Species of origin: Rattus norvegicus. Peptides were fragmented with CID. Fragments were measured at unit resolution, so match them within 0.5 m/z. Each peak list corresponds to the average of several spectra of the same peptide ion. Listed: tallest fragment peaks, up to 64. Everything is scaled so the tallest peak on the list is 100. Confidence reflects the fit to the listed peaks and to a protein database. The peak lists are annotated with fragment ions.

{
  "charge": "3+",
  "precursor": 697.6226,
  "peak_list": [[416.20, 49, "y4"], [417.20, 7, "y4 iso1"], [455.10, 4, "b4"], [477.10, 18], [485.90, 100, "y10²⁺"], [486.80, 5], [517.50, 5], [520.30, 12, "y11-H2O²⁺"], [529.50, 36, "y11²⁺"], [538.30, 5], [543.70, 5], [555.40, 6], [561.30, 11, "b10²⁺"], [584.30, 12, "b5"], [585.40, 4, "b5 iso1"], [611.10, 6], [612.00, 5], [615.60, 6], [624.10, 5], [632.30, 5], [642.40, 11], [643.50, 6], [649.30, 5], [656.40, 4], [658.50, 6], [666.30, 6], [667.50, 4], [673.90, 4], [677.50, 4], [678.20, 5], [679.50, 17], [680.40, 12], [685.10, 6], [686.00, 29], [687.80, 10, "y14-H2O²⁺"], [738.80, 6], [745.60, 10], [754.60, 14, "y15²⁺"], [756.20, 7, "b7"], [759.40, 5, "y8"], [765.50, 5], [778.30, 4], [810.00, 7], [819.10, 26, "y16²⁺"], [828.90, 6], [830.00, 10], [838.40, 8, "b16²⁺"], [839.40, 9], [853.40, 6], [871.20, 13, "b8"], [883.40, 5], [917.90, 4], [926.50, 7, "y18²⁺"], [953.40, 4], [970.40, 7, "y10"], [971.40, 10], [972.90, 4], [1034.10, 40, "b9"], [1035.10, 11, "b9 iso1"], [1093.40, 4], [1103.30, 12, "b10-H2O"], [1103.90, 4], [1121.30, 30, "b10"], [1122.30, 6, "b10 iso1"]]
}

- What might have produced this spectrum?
  1. Q(pyro)QSQEDGDYSPNGSAQPGDK 99%